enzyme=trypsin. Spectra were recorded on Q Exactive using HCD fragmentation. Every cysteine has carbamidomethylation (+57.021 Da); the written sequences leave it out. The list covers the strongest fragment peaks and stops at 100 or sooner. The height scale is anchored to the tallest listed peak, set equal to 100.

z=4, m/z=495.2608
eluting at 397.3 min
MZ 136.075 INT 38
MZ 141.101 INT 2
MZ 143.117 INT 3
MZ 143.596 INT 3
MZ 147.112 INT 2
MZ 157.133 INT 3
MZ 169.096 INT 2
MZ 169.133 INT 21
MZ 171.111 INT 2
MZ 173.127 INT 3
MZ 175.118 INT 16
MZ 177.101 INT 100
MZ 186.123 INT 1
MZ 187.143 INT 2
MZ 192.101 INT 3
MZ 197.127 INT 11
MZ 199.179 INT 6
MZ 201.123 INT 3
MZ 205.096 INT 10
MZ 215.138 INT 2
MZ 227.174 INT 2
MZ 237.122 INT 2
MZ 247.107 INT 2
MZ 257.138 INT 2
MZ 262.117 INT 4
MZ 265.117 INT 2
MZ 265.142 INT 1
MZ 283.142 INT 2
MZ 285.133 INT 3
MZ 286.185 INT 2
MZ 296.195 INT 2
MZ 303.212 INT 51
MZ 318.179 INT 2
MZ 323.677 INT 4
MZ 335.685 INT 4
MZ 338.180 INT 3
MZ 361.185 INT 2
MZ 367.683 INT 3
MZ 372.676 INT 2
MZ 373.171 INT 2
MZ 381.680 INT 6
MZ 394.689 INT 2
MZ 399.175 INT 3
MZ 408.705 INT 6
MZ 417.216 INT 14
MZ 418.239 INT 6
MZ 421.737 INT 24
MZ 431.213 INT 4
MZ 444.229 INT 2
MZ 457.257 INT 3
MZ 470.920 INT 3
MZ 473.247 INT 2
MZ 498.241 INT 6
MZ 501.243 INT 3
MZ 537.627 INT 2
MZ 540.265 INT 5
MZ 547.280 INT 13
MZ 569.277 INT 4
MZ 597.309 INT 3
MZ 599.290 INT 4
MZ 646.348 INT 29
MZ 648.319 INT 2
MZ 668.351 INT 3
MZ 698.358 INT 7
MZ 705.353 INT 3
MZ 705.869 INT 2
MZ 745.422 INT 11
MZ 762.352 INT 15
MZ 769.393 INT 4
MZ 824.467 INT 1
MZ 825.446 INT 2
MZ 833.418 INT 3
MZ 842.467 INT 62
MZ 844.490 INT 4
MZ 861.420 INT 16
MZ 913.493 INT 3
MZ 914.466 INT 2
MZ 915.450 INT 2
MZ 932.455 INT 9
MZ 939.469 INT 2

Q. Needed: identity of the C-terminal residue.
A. Arginine, written R.

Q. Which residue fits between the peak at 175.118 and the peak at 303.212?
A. gap=128.094; residue=lysine (K); residue mass=128.095

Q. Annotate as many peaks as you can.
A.
175.12 y(1)
303.21 y(2)
418.24 y(3)
547.28 y(4)
646.35 y(5)
323.68 y(5)(2+)
745.42 y(6)
842.47 y(7)
421.74 y(7)(2+)
913.49 y(8)
457.26 y(8)(2+)
705.87 y(12)(2+)
470.92 y(12)(3+)
537.63 y(14)(3+)
205.10 b(2)
286.19 y(2)-17
143.60 y(2)-17(2+)
265.14 y(4)-18(2+)
824.47 y(7)-18
825.45 y(7)-17
177.10 a(2)
141.10 int AP-28
143.12 int VA-28
169.10 int AP
169.13 int PV-28
171.11 int VA
173.13 int TV-28
197.13 int PV
201.12 int TV
237.12 int YT-28
247.11 int YT-18
257.14 int HF-28
262.12 int FN
265.12 int YT
285.13 int HF
296.20 int PVV
338.18 int TVH
361.19 int FNV
373.17 int EDK
399.18 int HFN
498.24 int VHFN
501.24 int YTVH
540.27 int PVVED
136.08 immonium Y

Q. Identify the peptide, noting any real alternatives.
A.
  GFYTVHFNVAPVVEDKR, probability 99%

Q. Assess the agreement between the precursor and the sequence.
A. Since the calculated m/z is 495.2600, the error works out to +1.6 ppm.

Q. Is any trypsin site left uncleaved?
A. 1 found, after K16.